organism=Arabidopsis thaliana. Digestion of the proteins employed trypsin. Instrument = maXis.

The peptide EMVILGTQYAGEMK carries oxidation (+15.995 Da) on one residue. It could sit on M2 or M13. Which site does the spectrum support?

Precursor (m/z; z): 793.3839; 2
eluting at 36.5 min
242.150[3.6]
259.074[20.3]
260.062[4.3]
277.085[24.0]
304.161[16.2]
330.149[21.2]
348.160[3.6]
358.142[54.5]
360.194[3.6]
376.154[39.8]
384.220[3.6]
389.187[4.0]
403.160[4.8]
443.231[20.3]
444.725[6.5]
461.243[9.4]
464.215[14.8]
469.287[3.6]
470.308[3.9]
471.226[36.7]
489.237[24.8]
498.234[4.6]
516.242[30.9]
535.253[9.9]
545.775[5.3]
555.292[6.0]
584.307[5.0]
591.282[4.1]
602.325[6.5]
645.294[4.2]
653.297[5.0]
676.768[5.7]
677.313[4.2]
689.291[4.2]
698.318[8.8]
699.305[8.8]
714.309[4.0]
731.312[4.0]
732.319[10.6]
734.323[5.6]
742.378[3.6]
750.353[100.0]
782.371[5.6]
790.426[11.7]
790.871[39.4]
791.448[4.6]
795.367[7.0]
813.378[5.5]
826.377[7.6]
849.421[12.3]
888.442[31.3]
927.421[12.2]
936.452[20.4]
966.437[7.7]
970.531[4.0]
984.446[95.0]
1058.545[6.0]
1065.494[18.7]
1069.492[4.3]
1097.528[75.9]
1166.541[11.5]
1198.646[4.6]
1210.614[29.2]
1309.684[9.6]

Answer: M2 (EM(+15.99)VILGTQYAGEMK). Looking at b3+ at 376.154, y9+ at 984.446 and y10+ at 1097.528, the match is with M2, not with M13.

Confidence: confident, 99%
Ions assigned:
y4+: 464.22
y5+: 535.25
y6+: 698.32
y7+: 826.38
y8+: 927.42
y9+: 984.45
y10+: 1097.53
y11+: 1210.61
y12+: 1309.68
b2+: 277.09
b3+: 376.15
b4+: 489.24
b5+: 602.33
b8+: 888.44
y3-H2O+: 389.19
y9-H2O+: 966.44
b2-H2O+: 259.07
b3-H2O+: 358.14
b4-H2O+: 471.23
b5-H2O+: 584.31
b7-H2O+: 742.38
b10-CH4SO+: 1058.55
a3+: 348.16
a4+: 461.24
internal M(+15.99)VI: 360.19